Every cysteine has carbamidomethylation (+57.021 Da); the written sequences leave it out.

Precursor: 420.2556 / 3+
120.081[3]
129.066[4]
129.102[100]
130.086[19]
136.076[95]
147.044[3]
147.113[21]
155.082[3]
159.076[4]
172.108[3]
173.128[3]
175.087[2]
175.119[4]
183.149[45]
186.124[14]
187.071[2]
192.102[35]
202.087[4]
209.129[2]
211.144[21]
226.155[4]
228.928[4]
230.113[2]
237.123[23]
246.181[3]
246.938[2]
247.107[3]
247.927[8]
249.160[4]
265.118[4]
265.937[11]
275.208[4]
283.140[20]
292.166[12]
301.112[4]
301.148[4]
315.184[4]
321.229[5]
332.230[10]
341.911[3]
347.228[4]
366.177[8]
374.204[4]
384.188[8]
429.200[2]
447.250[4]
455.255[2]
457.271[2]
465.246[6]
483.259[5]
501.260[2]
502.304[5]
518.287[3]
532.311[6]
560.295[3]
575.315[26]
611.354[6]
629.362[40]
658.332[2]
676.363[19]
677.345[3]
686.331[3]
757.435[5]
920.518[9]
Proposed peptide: KPIYKPGQTVK
Reliability: 0.99
Precursor error: +0.4 ppm; Matched intensity: 51%; Bonds covered: 8 of 10; Peptide ends: one end was not made by the enzyme; Residues whose order the peaks leave open: K1-P2, G7-Q8
Ions assigned:
ion	m/z
y1 +K	147.113
y2 +V	246.181
y3 +T	347.228
y5 +GQ	532.311
y6 +P	629.362
y6++	315.184
y8 +YK	920.518
b2 +KP	226.155
b4 +IY	502.304
y1-H2O	129.102
y1-NH3	130.086
y6-H2O	611.354
b2-NH3	209.129
b3-H2O	321.229
internal PGQ	283.140
internal PGQT	384.188
internal PGQTV	483.259
Y immonium	136.076

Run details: The proteins underwent trypsin digestion. Fragment spectra were generated by HCD and measured on Q Exactive.